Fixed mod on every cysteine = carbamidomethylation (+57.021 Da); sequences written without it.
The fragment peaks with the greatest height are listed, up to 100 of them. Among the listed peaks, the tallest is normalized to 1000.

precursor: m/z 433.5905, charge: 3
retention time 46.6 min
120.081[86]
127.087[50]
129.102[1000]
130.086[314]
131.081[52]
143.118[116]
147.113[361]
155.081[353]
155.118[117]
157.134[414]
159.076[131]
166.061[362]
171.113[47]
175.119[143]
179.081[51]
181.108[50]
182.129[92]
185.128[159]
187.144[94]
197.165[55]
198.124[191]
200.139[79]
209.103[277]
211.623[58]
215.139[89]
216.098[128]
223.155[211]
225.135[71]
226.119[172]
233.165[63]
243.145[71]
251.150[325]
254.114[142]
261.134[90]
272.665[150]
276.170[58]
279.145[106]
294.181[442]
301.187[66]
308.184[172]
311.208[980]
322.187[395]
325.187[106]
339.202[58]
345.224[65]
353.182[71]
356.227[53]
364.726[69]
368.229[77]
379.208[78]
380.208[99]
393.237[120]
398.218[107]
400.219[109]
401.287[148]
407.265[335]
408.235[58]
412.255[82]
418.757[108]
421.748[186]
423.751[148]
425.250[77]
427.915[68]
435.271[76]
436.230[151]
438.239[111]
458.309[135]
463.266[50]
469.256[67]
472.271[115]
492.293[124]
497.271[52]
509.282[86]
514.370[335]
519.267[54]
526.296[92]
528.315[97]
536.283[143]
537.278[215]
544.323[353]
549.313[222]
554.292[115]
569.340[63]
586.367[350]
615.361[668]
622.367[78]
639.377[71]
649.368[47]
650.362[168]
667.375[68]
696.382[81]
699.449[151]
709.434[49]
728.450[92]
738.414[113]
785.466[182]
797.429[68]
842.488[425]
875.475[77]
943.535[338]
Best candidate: [Carbamyl]-KALTGGIAHLFK
Confidence: 99%
Other possibilities: none
Molecular formula: C60H99N17O15
Share of listed intensity explained: 45%
Bond coverage: 10 of 11
Species: Homo sapiens
Observed mass: 1297.750 Da
Ions assigned:
  120.081 immonium F
  129.102 y1-H2O
  130.086 y1-NH3
  147.113 y1
  216.098 internal TGG
  225.135 b2-H2O
  226.119 b2-NH3
  243.145 b2
  272.665 y4++
  276.170 y2-H2O
  294.181 y2
  308.184 y5++
  322.187 internal IAH
  339.202 b3-NH3
  356.227 b3
  364.726 y6++
  379.208 internal GIAH
  393.237 y7++
  398.218 internal HLF
  407.265 y3
  421.748 y8++
  427.915 parent-NH3+++
  435.271 internal IAHL
  438.239 b9-NH3++
  463.266 y9-H2O++
  469.256 internal AHLF
  472.271 y9++
  497.271 b5-NH3
  544.323 y4
  554.292 b6-NH3
  615.361 y5
  667.375 b7-NH3
  728.450 y6
  738.414 b8-NH3
  785.466 y7
  842.488 y8
  875.475 b9-NH3
  943.535 y9

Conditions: The specimen is from Homo sapiens. Sample conditions: clinical group: histologically normal; time: adult; material: natural killer cells; extract: basic reversed-phase peptide fractionation; method: basic reversed-phase fractionation, LTQ Orbitrap Elite; fraction: 10. Fragmentation technique: HCD.